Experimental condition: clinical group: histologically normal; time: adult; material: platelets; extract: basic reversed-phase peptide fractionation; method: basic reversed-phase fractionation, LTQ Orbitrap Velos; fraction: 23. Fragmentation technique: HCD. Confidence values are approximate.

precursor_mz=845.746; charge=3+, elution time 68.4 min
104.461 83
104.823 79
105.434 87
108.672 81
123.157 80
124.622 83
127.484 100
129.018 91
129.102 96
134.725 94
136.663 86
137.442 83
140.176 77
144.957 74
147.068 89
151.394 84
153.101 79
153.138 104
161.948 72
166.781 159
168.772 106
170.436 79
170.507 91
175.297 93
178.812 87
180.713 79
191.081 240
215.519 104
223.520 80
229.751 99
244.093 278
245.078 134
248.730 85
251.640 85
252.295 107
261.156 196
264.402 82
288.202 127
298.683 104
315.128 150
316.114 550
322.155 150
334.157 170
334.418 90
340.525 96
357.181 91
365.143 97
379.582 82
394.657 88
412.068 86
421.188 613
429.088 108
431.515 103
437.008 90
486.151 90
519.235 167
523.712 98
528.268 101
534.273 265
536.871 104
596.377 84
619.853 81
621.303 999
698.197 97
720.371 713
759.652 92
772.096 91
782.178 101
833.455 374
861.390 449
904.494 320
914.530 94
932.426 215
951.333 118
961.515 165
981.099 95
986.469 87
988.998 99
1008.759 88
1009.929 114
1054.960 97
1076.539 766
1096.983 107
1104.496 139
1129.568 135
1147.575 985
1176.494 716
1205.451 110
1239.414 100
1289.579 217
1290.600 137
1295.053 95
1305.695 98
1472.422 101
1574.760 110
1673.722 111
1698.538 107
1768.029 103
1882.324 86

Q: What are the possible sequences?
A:
1. FWGQDQVAEDLVAN(deam)GALVSIC(cam)NK, probability 0.99

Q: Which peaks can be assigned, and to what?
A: {"y2": 261.156, "y3": 421.188, "y4": 534.273, "y5": 621.303, "y6": 720.371, "y7": 833.455, "y8": 904.494, "y9": 961.515, "y10": 1076.539, "y11": 1147.575, "b2": 334.157, "b4": 519.235, "b7": 861.390, "b8": 932.426, "b10": 1176.494, "b11": 1289.579, "y1-H2O": 129.102, "y11-H2O": 1129.568, "internal QD": 244.093, "internal ED": 245.078, "internal AN(deam)GA": 315.128, "internal AED": 316.114}